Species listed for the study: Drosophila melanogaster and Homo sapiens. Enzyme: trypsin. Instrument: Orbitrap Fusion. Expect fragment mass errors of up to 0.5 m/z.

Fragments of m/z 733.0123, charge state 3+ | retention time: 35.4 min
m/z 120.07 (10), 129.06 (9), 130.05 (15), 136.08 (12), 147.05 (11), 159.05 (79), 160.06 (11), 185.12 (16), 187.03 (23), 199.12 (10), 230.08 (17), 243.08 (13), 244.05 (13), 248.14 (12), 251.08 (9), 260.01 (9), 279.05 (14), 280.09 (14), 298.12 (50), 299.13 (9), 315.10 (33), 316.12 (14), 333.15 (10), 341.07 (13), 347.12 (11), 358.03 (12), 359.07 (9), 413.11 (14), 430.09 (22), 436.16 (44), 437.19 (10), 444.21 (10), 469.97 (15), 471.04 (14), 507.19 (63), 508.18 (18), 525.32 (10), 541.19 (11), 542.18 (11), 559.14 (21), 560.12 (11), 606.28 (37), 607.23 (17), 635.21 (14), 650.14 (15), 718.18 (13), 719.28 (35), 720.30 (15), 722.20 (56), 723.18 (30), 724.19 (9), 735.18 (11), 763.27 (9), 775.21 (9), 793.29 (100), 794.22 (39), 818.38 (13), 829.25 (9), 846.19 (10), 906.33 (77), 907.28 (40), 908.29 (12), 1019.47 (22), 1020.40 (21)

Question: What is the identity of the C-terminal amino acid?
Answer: K, that is, lysine.

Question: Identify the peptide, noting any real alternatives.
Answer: [Acetyl]-SWQDYVDNQLLASQC[Carbamidomethyl]VTK
ID confidence: 99%
Alternatives: none

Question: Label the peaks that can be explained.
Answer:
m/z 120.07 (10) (n/a), 129.06 (9) (y1-H2O), 130.05 (15) (b1 or y1-NH3), 136.08 (12) (Y immonium), 147.05 (11) (y1), 159.05 (79) (W immonium), 160.06 (11) (n/a), 185.12 (16) (n/a), 187.03 (23) (n/a), 199.12 (10) (n/a), 230.08 (17) (y2-H2O), 243.08 (13) (n/a), 244.05 (13) (n/a), 248.14 (12) (y2), 251.08 (9) (n/a), 260.01 (9) (n/a), 279.05 (14) (n/a), 280.09 (14) (n/a), 298.12 (50) (b2-H2O), 299.13 (9) (n/a), 315.10 (33) (n/a), 316.12 (14) (n/a), 333.15 (10) (n/a), 341.07 (13) (n/a), 347.12 (11) (y3), 358.03 (12) (n/a), 359.07 (9) (n/a), 413.11 (14) (n/a), 430.09 (22) (n/a), 436.16 (44) (n/a), 437.19 (10) (n/a), 444.21 (10) (b3), 469.97 (15) (n/a), 471.04 (14) (n/a), 507.19 (63) (y4), 508.18 (18) (y4 isotope), 525.32 (10) (n/a), 541.19 (11) (n/a), 542.18 (11) (n/a), 559.14 (21) (b4), 560.12 (11) (n/a), 606.28 (37) (n/a), 607.23 (17) (n/a), 635.21 (14) (y5), 650.14 (15) (n/a), 718.18 (13) (n/a), 719.28 (35) (n/a), 720.30 (15) (n/a), 722.20 (56) (b5 or y6), 723.18 (30) (n/a), 724.19 (9) (n/a), 735.18 (11) (n/a), 763.27 (9) (n/a), 775.21 (9) (n/a), 793.29 (100) (y7), 794.22 (39) (y7 isotope), 818.38 (13) (n/a), 829.25 (9) (n/a), 846.19 (10) (n/a), 906.33 (77) (y8), 907.28 (40) (y8 isotope), 908.29 (12) (n/a), 1019.47 (22) (y9), 1020.40 (21) (n/a)

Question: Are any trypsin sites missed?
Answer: None were missed.

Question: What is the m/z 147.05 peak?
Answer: m/z 147.05 is assigned as y1, that is, the last residue (K), charge 1+.

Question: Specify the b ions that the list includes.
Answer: b3 and b4.